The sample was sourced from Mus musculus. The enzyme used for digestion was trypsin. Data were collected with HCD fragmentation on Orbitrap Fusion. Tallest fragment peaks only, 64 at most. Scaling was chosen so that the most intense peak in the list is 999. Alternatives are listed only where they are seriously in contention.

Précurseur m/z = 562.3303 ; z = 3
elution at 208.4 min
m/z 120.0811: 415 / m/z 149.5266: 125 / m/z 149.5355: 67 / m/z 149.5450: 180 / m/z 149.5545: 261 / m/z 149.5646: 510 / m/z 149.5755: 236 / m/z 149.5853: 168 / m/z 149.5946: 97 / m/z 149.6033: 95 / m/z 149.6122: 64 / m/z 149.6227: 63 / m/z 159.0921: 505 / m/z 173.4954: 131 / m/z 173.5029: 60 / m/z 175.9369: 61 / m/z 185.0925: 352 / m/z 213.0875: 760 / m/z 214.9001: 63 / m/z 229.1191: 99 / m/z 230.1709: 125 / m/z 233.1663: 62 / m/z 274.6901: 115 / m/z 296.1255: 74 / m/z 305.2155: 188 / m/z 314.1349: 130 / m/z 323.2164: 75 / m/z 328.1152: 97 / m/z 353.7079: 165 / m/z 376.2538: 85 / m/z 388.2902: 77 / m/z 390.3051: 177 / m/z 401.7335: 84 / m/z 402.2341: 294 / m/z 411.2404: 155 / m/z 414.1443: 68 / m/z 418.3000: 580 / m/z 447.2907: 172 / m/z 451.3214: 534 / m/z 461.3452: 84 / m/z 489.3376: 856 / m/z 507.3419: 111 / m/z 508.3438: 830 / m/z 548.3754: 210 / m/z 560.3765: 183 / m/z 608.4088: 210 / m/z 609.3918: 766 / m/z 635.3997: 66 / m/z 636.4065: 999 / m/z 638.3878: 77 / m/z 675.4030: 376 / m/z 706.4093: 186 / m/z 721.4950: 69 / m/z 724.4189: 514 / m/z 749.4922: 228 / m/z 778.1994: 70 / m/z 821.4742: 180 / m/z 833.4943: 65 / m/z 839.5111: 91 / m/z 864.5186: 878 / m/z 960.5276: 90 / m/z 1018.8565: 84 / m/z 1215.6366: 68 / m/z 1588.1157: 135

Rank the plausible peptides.
(tmtpro)-LAFLDPDTGK(tmtpro)
Probability: 0.99

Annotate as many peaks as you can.
451.3214: y_1; 508.3438: y_2; 609.3918: y_3; 724.4189: y_4; 821.4742: y_5; 411.2404: y_5++; 418.3000: b_1; 489.3376: b_2; 636.4065: b_3; 749.4922: b_4; 864.5186: b_5; 706.4093: y_4-H2O; 353.7079: y_4-H2O++; 402.2341: y_5-H2O++; 390.3051: a_1; 461.3452: a_2; 608.4088: a_3; 721.4950: a_4; 185.0925: int. DP-CO; 213.0875: int. DP; 229.1191: int. LD; 296.1255: int. PDT-H2O; 314.1349: int. PDT; 328.1152: int. DPD; 120.0811: immonium F; 305.2155: tag ion

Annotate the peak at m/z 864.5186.
At m/z 864.5186: b_5, corresponding to the first 5 residues (LAFLD), charge 1+.

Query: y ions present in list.
y1, y2, y3, y4 and y5.